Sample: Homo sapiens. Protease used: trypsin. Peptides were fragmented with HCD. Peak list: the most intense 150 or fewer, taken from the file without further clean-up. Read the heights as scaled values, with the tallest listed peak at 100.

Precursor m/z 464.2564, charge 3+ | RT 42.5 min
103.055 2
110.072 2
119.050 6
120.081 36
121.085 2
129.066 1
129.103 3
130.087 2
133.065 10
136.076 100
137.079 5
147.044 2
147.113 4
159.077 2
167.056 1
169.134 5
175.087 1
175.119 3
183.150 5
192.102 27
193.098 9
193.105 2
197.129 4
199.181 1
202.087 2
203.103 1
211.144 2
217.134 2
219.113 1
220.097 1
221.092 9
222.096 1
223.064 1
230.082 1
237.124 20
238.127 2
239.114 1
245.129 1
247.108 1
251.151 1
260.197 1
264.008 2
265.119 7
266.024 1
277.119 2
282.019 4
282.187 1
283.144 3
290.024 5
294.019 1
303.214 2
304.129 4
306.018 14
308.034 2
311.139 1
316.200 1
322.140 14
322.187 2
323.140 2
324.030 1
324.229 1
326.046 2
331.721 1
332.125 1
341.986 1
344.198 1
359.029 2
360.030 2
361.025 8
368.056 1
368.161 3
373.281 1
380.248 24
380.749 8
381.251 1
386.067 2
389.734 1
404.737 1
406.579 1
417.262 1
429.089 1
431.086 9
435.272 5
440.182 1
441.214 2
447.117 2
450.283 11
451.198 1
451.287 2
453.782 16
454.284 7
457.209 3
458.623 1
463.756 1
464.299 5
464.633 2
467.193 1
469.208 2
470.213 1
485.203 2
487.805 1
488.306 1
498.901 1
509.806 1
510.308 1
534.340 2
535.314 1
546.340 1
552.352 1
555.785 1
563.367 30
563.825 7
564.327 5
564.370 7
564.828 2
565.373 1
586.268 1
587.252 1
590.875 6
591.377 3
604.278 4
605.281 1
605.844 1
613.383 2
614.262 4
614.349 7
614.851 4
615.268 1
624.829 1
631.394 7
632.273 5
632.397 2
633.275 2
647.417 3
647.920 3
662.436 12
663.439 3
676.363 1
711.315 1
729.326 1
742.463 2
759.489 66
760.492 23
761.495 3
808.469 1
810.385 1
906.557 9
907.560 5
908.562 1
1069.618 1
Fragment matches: 147.113 y1+ +K, 303.214 y2+ +R, 450.283 y3+ +F, 563.367 y4+ +I, 282.187 y4++, 662.436 y5+ +V, 331.721 y5++, 759.489 y6+ +P, 380.248 y6++, 906.557 y7+ +F, 453.782 y7++, 1069.618 y8+ +Y, 535.314 y8++, 563.825 y9++ +G, 614.349 y10++ +T, 265.119 b2+ +YT, 322.140 b3+ +G, 485.203 b4+ +Y, 632.273 b5+ +F, 729.326 b6+ +P, 129.103 y1-H2O+, 130.087 y1-NH3+, 217.134 y3-NH3++, 546.340 y4-NH3+, 742.463 y6-NH3+, 247.108 b2-H2O+, 304.129 b3-H2O+, 467.193 b4-H2O+, 614.262 b5-H2O+, 711.315 b6-H2O+, 810.385 b7-H2O+, 237.124 a2+, 457.209 a4+, 604.278 a5+, 159.077 TG internal, 169.134 PV-CO internal, 193.098 GY-CO internal, 197.129 PV internal, 221.092 GY internal, 245.129 FP internal, 283.144 YF-CO internal, 311.139 YF internal, 344.198 FPV internal, 368.161 GYF internal, 417.262 IFR internal, 469.208 TGYF internal, 613.383 PVIFR internal, 120.081 immonium F, 136.076 immonium Y, 121.085 immonium F isotope, 137.079 immonium Y isotope, 222.096 GY internal isotope, 238.127 a2+ isotope, 323.140 b3+ isotope, 380.749 y6++ isotope, 381.251 y6++ 2nd isotope, 451.287 y3+ isotope, 454.284 y7++ isotope, 470.213 TGYF internal isotope, 564.327 y9++ isotope, 564.370 y4+ isotope, 564.828 y9++ 2nd isotope, 565.373 y4+ 2nd isotope, 605.281 a5+ isotope, 614.851 y10++ isotope, 615.268 b5-H2O+ isotope, 633.275 b5+ isotope, 663.439 y5+ isotope, 760.492 y6+ isotope, 761.495 y6+ 2nd isotope, 907.560 y7+ isotope, 908.562 y7+ 2nd isotope
Call: YTGYFPVIFRK
How sure: high
Other contenders: -
Chemical formula: C70H99N15O15; Calculated monoisotopic mass: 1389.7445 Da; Backbone bonds with an ion: 10 of 10; Protein match: Melanoma-associated antigen C1 (MAGEC1, O60732); Position in protein: 942-952; Organism: Homo sapiens; Order not fixed by the main ion series: none